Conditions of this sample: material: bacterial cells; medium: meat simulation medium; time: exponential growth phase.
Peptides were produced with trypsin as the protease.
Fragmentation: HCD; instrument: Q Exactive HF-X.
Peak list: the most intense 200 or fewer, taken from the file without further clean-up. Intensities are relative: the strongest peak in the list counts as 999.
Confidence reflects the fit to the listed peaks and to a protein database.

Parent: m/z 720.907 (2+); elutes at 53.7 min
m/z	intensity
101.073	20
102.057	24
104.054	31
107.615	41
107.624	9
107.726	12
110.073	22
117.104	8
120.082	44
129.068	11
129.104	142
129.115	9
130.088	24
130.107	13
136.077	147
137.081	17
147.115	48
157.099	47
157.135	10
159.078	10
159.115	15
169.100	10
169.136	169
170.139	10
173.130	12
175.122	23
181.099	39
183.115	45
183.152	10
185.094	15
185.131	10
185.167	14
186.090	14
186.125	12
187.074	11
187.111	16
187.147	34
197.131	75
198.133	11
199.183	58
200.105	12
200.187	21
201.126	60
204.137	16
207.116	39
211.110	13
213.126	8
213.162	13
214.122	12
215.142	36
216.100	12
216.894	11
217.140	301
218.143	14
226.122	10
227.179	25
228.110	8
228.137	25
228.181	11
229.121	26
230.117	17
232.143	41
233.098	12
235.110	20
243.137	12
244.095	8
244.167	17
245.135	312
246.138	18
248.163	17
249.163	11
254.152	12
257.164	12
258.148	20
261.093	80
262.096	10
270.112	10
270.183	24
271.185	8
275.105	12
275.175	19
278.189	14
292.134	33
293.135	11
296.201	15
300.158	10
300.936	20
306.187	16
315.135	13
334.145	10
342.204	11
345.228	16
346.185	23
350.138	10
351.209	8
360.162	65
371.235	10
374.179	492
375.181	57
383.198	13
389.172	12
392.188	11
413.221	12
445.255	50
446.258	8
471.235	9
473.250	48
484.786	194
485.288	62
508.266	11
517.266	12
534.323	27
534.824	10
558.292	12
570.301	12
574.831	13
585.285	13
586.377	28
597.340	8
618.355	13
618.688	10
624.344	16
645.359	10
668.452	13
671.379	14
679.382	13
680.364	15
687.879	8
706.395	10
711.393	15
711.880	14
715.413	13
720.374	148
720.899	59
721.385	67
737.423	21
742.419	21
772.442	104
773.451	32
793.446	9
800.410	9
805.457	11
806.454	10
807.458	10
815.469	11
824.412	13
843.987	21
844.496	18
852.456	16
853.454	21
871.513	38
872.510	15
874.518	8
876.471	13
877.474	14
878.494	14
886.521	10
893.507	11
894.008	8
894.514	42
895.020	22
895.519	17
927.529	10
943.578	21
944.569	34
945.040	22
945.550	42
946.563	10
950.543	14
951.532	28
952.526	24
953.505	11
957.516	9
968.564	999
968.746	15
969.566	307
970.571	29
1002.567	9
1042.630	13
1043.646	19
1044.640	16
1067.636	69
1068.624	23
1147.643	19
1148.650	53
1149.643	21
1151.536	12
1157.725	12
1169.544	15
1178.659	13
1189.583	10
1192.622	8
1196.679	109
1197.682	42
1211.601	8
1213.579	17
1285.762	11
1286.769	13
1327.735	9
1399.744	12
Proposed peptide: IMEVPVGEQLIGR 99%
Elemental formula: C63H109N17O19S; Calculated mass: 1439.7806 Da; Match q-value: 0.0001; Residues whose order the peaks leave open: I1-M2, Q9-L10
Fragment assignments:
  101.073 immonium Q
  102.057 immonium E
  104.054 immonium M
  129.104 internal-VG-CO
  129.115 immonium R
  130.107 internal-VG-CO isotope
  157.099 internal-VG
  159.078 internal-GE-CO
  169.136 internal-VP-CO
  170.139 internal-VP-CO isotope
  175.122 y1
  187.074 internal-GE
  197.131 internal-VP
  198.133 internal-VP isotope
  199.183 internal-LI-CO
  200.187 internal-LI-CO isotope
  201.126 internal-EV-CO
  211.110 internal-EV-H2O
  217.140 a2
  218.143 a2 isotope
  227.179 internal-LI
  229.121 internal-EV
  232.143 y2
  233.098 internal-ME-CO
  245.135 b2
  246.138 b2 isotope
  254.152 internal-PVG
  261.093 internal-ME
  262.096 internal-ME isotope
  296.201 internal-VPV
  315.135 internal-GEQ
  345.228 y3
  346.185 a3
  360.162 internal-MEV
  374.179 b3
  375.181 b3 isotope
  383.198 internal-PVGE
  445.255 a4
  446.258 a4 isotope
  473.250 b4
  484.786 y9 2+
  485.288 y9 2+ isotope
  534.323 y10 2+
  534.824 y10 2+ isotope
  570.301 b5
  586.377 y5
  624.344 internal-PVGEQL
  715.413 y6
  772.442 y7
  773.451 y7 isotope
  871.513 y8
  872.510 y8 isotope
  951.532 y9-NH3
  968.564 y9
  969.566 y9 isotope
  970.571 y9 2nd isotope
  1067.636 y10
  1178.659 y11-H2O
  1196.679 y11
  1197.682 y11 isotope